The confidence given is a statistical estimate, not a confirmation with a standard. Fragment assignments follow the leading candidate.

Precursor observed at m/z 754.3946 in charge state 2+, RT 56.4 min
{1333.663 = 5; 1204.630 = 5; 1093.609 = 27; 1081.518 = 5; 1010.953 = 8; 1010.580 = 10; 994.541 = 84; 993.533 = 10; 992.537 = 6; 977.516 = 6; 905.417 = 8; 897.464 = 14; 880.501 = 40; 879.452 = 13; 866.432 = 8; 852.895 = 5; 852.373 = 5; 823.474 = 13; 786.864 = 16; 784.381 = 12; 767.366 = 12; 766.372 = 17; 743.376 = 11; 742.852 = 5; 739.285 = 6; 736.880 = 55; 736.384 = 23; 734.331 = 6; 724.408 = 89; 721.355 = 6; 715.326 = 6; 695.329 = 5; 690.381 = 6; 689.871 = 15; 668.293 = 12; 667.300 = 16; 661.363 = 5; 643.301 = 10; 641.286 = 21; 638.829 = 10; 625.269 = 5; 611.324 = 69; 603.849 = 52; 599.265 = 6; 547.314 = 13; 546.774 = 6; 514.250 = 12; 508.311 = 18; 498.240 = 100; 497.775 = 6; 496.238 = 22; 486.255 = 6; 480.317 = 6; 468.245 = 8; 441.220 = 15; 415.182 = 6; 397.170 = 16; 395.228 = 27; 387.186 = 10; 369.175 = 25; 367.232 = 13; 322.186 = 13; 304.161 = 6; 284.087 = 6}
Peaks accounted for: 498.240 y4, 724.408 y6, 994.541 y9, 611.324 y5, 603.849 y11^2, 880.501 y8, 1093.609 y10, 496.238 b5-H2O, 766.372 b8-H2O, 667.300 b7-H2O, 397.170 b4-H2O, 441.220 y3, 689.871 y13^2, 897.464 b9, 823.474 y7, 879.452 b9-H2O, 668.293 b7-NH3, 784.381 b8, 514.250 b5, 387.186 a4, 497.775 y9^2, 977.516 y9-NH3, 486.255 a5, 992.537 b10-H2O, 284.087 b3-H2O, 304.161 y2, 415.182 b4, 1204.630 b12, 1333.663 b13, 661.363 y12^2
Peptide: Q[+0.9840]GDIVNGVIIGHER
Confidence: confident
Competing matches: none
Molecular formula: C64H106N20O22
Monoisotopic mass: 1506.7791 Da
Intensity explained: 64%
Precursor neutral mass: 1506.775 Da
Order not fixed by the main ion series: none

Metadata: Protein cleavage by trypsin. Instrument: LTQ Orbitrap Velos; fragmentation: CID.